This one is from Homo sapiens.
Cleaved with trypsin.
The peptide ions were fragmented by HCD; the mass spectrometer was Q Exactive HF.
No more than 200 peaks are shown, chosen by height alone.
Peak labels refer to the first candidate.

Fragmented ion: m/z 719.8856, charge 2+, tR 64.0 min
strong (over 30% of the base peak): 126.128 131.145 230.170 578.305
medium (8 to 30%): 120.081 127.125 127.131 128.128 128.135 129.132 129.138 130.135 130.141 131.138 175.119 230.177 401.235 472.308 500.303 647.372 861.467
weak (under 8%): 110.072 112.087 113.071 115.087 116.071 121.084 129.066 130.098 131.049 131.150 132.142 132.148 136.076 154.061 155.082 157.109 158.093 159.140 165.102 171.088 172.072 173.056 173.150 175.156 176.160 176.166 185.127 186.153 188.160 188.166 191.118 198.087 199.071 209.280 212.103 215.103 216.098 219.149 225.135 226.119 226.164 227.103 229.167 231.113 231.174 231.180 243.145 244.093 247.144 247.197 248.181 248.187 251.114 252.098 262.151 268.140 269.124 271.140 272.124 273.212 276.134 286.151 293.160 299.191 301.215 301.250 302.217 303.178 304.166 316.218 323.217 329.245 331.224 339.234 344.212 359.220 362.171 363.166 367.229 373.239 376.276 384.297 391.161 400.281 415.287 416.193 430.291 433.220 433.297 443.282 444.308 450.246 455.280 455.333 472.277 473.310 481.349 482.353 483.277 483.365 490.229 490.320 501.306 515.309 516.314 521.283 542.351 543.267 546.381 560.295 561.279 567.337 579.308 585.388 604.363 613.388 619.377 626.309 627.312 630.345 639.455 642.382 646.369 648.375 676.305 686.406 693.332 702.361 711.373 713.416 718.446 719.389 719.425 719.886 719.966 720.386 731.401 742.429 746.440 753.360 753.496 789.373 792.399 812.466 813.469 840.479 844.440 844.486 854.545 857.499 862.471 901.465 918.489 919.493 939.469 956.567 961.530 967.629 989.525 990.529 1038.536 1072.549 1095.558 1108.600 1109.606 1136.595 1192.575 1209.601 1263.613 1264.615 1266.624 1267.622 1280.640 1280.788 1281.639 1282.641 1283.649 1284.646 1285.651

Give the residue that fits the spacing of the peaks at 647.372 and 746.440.
The peaks are 99.068 apart, matching valine (V) with residue mass 99.068.

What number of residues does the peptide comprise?
Its length is 11 residues.

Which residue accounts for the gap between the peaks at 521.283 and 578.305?
A gap of 57.022 fits glycine (G), residue mass 57.021.

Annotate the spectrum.
y1 +R (175.12) | y2 +Q (303.18) | y3 +F (450.25) | y4 +A (521.28) | y5 +G (578.31) | y6 +D (693.33) | y7 +V (792.40) | y8 +F (939.47) | y9 +V (1038.54) | y10 +G (1095.56) | b1 +[TMT6plex]-N (344.21) | b2 +G (401.24) | b3 +V (500.30) | b4 +F (647.37) | b5 +V (746.44) | b6 +D (861.47) | b7 +G (918.49) | b8 +A (989.53) | b9 +F (1136.60) | y1-18 (157.11) | y1-17 (158.09) | y2-17 (286.15) | y3-17 (433.22) | y5-17 (561.28) | y6-17 (676.31) | b3-17 (483.28) | b4-17 (630.35) | b6-17 (844.44) | b7-17 (901.47) | a1 (316.22) | a2 (373.24) | a3 (472.31) | a4 (619.38) | a5 (718.45) | a8 (961.53) | a9 (1108.60) | prec-17^2 (711.37) | prec^2 (719.89) | GA internal (129.07) | DG internal (173.06) | VD internal (215.10) | VF-28 internal (219.15) | DGA internal (244.09) | VF internal (247.14) | VDG internal (272.12) | FQ internal (276.13) | GVF internal (304.17) | FVD internal (362.17) | DGAF internal (391.16) | imm(R-17) (112.09) | imm(F) (120.08) | whole tag (230.17) | reporter (126.13) | reporter (127.13) | reporter (127.13) | reporter (128.13) | reporter (128.14) | reporter (129.13) | reporter (129.14) | reporter (130.14) | reporter (130.14) | reporter (131.14) | reporter (131.15) | reporter (131.15) | imm(F)+i (121.08) | reporter+i (132.14) | reporter+i (132.15) | whole tag+i (231.17) | a3+i (473.31) | b3+i (501.31) | y5+i (579.31) | b4+i (648.38) | prec^2+i (720.39) | b6+i (862.47) | b7+i (919.49) | b8+i (990.53) | a9+i (1109.61)

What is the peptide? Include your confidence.
[TMT6plex]-NGVFVDGAFQR (confidence 99%)

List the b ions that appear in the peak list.
b1, b2, b3, b4, b5, b6, b7, b8 and b9.

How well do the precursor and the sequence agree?
Since the calculated m/z is 719.8857, the error works out to -0.1 ppm.

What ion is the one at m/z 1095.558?
m/z 1095.558 is identified as y10, representing the last 10 residues (GVFVDGAFQR), charge 1+.